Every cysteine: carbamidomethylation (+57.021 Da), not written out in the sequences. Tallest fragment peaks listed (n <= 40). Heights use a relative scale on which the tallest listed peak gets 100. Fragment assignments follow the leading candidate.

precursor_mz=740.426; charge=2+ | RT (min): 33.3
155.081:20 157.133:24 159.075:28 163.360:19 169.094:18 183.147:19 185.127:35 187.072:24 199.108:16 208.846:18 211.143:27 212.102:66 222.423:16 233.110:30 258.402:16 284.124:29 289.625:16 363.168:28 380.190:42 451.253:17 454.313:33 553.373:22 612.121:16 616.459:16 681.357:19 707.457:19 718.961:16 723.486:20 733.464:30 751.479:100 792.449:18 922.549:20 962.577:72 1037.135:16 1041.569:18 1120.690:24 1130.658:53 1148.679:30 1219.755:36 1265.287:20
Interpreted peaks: 233.110 (y2 +VD), 185.127 (b2 +IA), 454.313 (b4 +LR), 553.373 (b5 +V), 751.479 (b7 +PT), 962.577 (b9 +PN), 1148.679 (b11 +VS), 733.464 (b7-H2O), 1130.658 (b11-H2O), 157.133 (a2), 723.486 (a7)
Suggested sequence: IALRVPTPNVSVVD
Reliability: very strong
Monoisotopic mass: 1478.8457 Da | Backbone bonds with an ion: 7 of 13 | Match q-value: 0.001 | Precursor neutral mass: 1478.837 Da | Residues the ladder does not order: I1-A2, L3-R4, P6-T7, P8-N9, V10-S11, V13-D14

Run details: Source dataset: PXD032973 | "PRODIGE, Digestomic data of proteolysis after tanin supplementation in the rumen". Sampled organism(s): Medicago x varia. Enzyme: none (no digestion step).